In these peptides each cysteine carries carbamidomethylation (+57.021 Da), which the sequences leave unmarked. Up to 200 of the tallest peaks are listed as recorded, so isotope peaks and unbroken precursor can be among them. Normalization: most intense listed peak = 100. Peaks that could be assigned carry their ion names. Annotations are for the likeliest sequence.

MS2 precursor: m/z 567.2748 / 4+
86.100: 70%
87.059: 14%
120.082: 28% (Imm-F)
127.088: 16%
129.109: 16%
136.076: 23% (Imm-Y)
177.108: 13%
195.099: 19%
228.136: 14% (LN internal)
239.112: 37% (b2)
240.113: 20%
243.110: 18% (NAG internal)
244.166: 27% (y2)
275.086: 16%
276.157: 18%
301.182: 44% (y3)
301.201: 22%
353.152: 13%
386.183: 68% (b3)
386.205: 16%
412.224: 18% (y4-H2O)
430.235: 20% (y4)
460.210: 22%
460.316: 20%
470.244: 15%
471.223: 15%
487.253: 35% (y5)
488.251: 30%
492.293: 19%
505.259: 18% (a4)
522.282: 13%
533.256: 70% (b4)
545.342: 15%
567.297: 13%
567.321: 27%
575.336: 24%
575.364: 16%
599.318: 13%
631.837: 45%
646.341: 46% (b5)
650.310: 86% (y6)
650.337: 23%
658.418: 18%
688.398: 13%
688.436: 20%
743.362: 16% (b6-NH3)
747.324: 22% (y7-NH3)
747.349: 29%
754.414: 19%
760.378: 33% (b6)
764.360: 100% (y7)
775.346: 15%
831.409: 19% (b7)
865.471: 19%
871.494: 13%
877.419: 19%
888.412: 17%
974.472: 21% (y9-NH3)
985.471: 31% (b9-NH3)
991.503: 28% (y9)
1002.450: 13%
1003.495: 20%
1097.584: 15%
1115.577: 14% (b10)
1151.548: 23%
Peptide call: THFFLNAGNLCNLNYGEGPK (almost certain)
Elemental formula: C101H148N28O30S
Monoisotopic mass: 2265.0637 Da
Precursor mass error: +2.8 ppm
Bonds covered: 14 of 19
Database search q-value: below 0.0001
Protein match: Sorting and assembly machinery component 50 homolog (SAMM50, Q9Y512)
Location: 393-412

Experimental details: The sample originates from Homo sapiens. Sample details: strain: 585A1 induced pluripotent stem cell line; material: cells. The proteins had been digested by trypsin. Data were collected on TripleTOF 5600.